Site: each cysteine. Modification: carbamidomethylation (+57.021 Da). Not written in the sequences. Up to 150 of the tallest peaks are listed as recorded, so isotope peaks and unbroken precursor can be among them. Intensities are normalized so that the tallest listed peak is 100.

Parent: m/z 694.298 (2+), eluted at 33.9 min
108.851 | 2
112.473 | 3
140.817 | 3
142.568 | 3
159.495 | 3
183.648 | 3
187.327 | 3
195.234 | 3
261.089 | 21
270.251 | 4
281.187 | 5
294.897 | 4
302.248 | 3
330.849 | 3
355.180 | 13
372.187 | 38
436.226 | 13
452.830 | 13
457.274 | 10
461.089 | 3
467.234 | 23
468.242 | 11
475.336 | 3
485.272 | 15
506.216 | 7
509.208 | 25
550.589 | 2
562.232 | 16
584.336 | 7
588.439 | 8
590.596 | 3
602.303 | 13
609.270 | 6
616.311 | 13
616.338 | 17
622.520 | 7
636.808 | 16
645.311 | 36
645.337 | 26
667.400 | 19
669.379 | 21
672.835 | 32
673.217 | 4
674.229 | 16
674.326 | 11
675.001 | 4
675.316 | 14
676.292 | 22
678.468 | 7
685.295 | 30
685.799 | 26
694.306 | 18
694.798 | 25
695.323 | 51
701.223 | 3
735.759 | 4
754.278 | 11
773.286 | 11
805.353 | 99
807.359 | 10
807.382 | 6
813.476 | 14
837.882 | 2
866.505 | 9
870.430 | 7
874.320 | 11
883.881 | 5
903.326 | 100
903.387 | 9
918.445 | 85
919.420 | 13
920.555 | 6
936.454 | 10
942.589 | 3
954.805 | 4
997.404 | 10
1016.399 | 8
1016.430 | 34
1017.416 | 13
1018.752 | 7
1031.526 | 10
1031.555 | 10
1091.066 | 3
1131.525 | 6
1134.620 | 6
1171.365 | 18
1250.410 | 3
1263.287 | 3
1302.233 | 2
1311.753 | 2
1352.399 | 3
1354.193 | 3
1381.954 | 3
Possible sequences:
  NGSLLMVS(ph)DSER (near certain, 98%)
Chemical formula: C52H91N16O24PS; Calculated mass: 1386.5850 Da; Bonds covered: 6 of 11; Organism: Homo sapiens; Order not fixed by the main ion series: N1-L4, S10-R12
Peaks accounted for:
372.187	b4
457.274	a5
485.272	b5
506.216	y4
616.311	b6
645.311	precursor-H3PO4++
673.217	y5
685.295	precursor-H2O++
685.799	precursor-H2O++ 13C
754.278	y6-H2O
805.353	y7-H3PO4
903.326	y7
997.404	b9
1031.526	y9-H3PO4

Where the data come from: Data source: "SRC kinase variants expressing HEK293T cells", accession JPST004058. Sample: Homo sapiens. Conditions of this sample: strain: HEK293T; material: cell lysate; extract: TiO2 phosphopeptide enrichment. The proteins underwent trypsin digestion.